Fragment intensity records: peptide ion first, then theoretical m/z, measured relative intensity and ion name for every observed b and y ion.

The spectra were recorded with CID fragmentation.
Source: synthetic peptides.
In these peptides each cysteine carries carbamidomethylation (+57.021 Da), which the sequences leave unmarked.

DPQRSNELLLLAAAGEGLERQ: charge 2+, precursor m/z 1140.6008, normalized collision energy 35
602.326  2 y5
970.532  2 y18++
1001.501  1 y10
1034.561  2 y19++
1067.566  1 b20++
1083.087  100 y20++
1453.837  2 y14

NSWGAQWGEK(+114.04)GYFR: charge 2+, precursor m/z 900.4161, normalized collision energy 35
322.187  12 y2
388.162  11 b3
445.183  3 b4
485.251  11 y3
516.220  5 b5
542.272  55 y4
578.780  2 y8++
629.784  4 b10++
642.810  2 y9++
644.279  7 b6
678.328  7 y10++
706.839  12 y11++
784.410  39 y5
799.879  58 y12++
813.360  20 b13++
830.358  18 b7
843.395  41 y13++
887.379  2 b8
913.453  15 y6
970.474  100 y7
1016.422  6 b9
1156.553  80 y8
1258.560  17 b10
1284.612  34 y9
1315.581  4 b11
1355.649  14 y10
1412.671  38 y11
1478.645  6 b12
1598.750  2 y12
1625.713  7 b13

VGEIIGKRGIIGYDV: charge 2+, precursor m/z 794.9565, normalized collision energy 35
286.140  6 b3
396.177  1 y3
399.224  8 b4
453.198  2 y4
510.795  5 y9++
512.308  5 b5
539.306  1 y10++
566.282  5 y5
568.861  5 b11++
569.329  7 b6
595.848  5 y11++
597.372  4 b12++
652.390  12 y12++
678.904  9 b13++
679.366  9 y6
697.424  1 b7
716.912  4 y13++
736.388  100 y7
745.422  46 y14++
853.525  5 b8
892.489  9 y8
910.547  1 b9
1020.584  5 y9
1023.631  15 b10
1077.605  26 y10
1136.715  11 b11
1190.689  10 y11
1193.736  2 b12
1303.773  1 y12

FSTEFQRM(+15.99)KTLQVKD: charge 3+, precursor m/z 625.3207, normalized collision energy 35
235.108  7 b2
262.140  7 y2
361.208  4 y3
448.717  1 b7++
465.198  4 b4
489.267  4 y4
567.819  9 y9++
586.282  7 b9++
602.351  12 y5
631.848  3 y10++
636.806  4 b10++
693.348  6 b11++
703.398  15 y6
705.382  13 y11++
740.325  3 b6
757.377  24 b12++
769.903  16 y12++
806.911  100 b13++
820.427  72 y13++
831.493  7 y7
863.943  19 y14++
870.959  9 b14++
896.426  4 b7
1043.462  4 b8

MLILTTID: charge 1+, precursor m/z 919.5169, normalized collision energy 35
358.216  7 b3
449.224  12 y4
471.300  12 b4
562.308  7 y5
572.348  22 b5
673.395  66 b6
675.392  10 y6
786.479  100 b7

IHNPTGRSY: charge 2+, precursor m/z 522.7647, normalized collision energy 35
251.150  71 b2
365.193  41 b3
388.712  2 b7++
432.228  4 b8++
466.223  38 y8++
482.236  2 y4
583.283  1 y5
680.336  81 y6
776.416  2 b7
794.379  100 y7